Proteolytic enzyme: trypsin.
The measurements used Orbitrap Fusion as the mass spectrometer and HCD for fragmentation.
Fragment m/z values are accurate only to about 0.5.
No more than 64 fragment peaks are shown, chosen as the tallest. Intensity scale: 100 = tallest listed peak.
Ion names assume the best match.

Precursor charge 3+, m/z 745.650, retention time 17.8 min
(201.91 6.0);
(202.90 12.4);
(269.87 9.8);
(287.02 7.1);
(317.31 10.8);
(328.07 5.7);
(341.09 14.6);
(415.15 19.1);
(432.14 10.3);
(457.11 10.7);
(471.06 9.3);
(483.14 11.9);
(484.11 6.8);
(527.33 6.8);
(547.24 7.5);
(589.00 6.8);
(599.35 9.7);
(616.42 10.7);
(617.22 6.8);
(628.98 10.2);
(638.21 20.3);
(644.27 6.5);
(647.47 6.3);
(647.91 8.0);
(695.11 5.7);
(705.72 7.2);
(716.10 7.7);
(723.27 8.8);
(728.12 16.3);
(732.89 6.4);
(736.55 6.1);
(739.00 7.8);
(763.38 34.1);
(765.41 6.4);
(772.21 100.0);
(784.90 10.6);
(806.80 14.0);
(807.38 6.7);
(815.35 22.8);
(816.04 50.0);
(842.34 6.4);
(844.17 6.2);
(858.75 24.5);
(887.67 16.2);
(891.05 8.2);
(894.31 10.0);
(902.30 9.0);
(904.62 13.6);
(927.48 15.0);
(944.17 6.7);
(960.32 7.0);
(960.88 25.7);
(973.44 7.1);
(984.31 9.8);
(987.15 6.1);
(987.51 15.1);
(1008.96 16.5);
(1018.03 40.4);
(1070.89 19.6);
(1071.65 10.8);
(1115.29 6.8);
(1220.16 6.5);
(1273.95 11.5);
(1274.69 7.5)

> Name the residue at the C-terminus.
Lysine, i.e. K.

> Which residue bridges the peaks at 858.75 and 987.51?
They sit 128.76 apart, and that matches glutamate (E) (residue mass 129.04).

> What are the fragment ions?
317.31 is b3, 432.14 is b4 or y4, 599.35 is y6-NH3, 616.42 is y6, 695.11 is y13++, 772.21 is y15++, 815.35 is y16++, 858.75 is y8, 960.32 is y19++, 987.51 is y9, 1273.95 is y12

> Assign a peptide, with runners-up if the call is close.
SNDDSSSPGDASQENKPSNGNK (0.99)

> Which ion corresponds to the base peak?
The signal at m/z 772.21 is annotated y15++: the last 15 residues (PGDASQENKPSNGNK), charge 2+.

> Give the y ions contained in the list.
y6, y8, y9, y12, y13, y15, y16 and y19.

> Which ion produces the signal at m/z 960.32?
For m/z 960.32, the assignment is y19++: the last 19 residues (DSSSPGDASQENKPSNGNK), charge 2+.

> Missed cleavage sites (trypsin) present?
None were missed.